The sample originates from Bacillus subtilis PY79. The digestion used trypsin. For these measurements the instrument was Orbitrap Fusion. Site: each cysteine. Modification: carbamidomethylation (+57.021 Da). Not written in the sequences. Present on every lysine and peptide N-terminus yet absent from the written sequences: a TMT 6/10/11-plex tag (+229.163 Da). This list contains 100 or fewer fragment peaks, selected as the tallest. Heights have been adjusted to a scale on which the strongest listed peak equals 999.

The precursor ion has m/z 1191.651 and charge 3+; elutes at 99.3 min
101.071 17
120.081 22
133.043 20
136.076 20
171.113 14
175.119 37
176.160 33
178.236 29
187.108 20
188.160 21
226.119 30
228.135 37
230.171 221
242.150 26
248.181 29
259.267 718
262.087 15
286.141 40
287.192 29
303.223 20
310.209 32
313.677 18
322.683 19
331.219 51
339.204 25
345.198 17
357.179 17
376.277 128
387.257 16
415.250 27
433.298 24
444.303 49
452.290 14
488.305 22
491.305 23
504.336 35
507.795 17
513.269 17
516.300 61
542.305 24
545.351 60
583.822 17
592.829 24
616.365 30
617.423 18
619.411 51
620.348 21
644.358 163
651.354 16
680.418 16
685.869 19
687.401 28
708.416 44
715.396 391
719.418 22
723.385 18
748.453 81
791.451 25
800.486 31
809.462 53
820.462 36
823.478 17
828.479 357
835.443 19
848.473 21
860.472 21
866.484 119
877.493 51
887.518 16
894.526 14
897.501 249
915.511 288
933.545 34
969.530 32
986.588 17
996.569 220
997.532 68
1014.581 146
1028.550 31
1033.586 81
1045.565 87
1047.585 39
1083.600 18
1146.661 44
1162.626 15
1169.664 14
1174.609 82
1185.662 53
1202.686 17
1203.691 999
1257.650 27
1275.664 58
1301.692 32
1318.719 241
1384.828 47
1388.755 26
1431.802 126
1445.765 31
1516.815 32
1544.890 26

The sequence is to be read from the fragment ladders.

At charge 3+, a precursor m/z of 1191.651 gives a neutral mass of 3571.931 Da.

y ions: C-terminus first, starting mass water plus a proton (19.018):
y1 175.119: +156.101 = R
y3 619.411: +444.292 = maybe K(+229.16) + S; order not shown
y4 748.453: +129.042 = E
y5 877.493: +129.040 = E
y? 1033.586: +156.093 = maybe R, or G + V; order not shown
y? 1146.661: +113.075 = L/I
y? 1203.691: +57.030 = G
y? 1318.719: +115.028 = D
y? 1431.802: +113.083 = L/I
y? 1544.890: +113.088 = L/I
Intact peptide (MH+) less the final y ion: 2028.05 = a stretch of undetermined residues

In the b series, reading runs from the N-terminus and begins at a proton (1.007):
b1 287.192: +286.185 = G with the terminal +229.16
b2 415.250: +128.058 = Q
b3 516.300: +101.050 = T
b4 644.358: +128.058 = Q
b5 715.396: +71.038 = A
b6 828.479: +113.083 = L/I
b7 915.511: +87.032 = S
b8 1014.581: +99.070 = V
b9 1174.609: +160.028 = C(+57.02)
b10 1275.664: +101.055 = T
b11 1388.755: +113.091 = L/I
b12 1445.765: +57.010 = G
b13 1516.815: +71.050 = A

Across the two ladders, b 1516.815 to the complement of y 1544.890: 512.24 = a stretch of undetermined residues

From these steps alone: GQTQALSVCTLGA<512.24>LLDGL<156.093>EE<444.292>R. L is written for L/I.

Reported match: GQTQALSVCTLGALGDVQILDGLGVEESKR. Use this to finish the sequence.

- LGDVQ: calculated 512.259, observed 512.24
- GV: calculated 156.090, observed 156.093
- SK[TMT6plex]: calculated 444.290, observed 444.292
Calculated mass 3571.929 Da; observed 3571.931 Da.

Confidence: very strong, 99%
Marked peaks: immonium Q = 101.071, immonium C(cam) = 133.043, internal-LG = 171.113, y1 = 175.119, internal-SV = 187.108, internal-VQ = 228.135, cleaved tag = 230.171, internal-QI = 242.150, internal-CT = 262.087, internal-LGD = 286.141, b1 = 287.192, y3++ = 310.209, internal-ALGD = 357.179, a2 = 387.257, b2 = 415.250, a3 = 488.305, b3 = 516.300, a4 = 616.365, y3 = 619.411, b4 = 644.358, y10-NH3++ = 651.354, a5 = 687.401, b5 = 715.396, y4 = 748.453, a6 = 800.486, b6 = 828.479, y5-NH3 = 860.472, y5 = 877.493, a7 = 887.518, b7-H2O = 897.501, b7 = 915.511, a8 = 986.588, b8-H2O = 996.569, b8 = 1014.581, y7 = 1033.586, y8 = 1146.661, b9 = 1174.609, y9 = 1203.691, b10-H2O = 1257.650, b10 = 1275.664, y10-NH3 = 1301.692, y10 = 1318.719, b11 = 1388.755, y11 = 1431.802, b12 = 1445.765, b13 = 1516.815, y12 = 1544.890